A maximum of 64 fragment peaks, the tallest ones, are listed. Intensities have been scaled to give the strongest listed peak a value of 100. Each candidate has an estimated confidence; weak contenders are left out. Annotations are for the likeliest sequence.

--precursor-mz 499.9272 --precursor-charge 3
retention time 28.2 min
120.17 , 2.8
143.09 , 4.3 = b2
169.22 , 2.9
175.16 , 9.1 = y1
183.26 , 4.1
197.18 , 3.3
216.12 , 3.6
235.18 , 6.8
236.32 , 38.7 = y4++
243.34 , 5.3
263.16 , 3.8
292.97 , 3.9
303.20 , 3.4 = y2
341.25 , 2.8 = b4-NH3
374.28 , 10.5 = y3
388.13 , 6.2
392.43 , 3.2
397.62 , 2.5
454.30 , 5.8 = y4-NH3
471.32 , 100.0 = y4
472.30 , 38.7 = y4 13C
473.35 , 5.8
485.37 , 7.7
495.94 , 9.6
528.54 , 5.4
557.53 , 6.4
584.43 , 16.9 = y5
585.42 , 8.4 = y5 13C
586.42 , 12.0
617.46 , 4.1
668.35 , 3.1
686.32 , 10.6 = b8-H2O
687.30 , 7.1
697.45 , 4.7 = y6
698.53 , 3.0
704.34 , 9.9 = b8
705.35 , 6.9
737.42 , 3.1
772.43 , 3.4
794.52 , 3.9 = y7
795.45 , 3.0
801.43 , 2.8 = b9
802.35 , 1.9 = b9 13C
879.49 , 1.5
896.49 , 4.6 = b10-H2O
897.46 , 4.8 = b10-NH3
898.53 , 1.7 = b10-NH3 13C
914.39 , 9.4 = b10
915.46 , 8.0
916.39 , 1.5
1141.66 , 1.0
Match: AASQGSDSPLLPAQR
Assignment confidence: 99%
Mods: none
Explained intensity: 67%
Cleavages seen: 8 of 14
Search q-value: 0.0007
From protein: SH3 and PX domain-containing protein 2A (SH3PXD2A, Q5TCZ1)
Position in protein: 1036-1050
Protein's organism: Homo sapiens
Observed mass: 1496.760 Da
Order not fixed by the main ion series: S3-S8

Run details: Taxon: Homo sapiens. Sample details: strain: MDA-MB-231; material: cell lysate; treatment: plated on fibrillar type I collagen; time: 90 min on collagen; extract: anti-GFP immunoprecipitation (GFP-Trap), on-bead digest. Proteolytic enzyme: trypsin. MS2 spectra: HCD, acquired on Orbitrap Fusion. Fragments were measured at unit resolution, so match them within 0.5 m/z.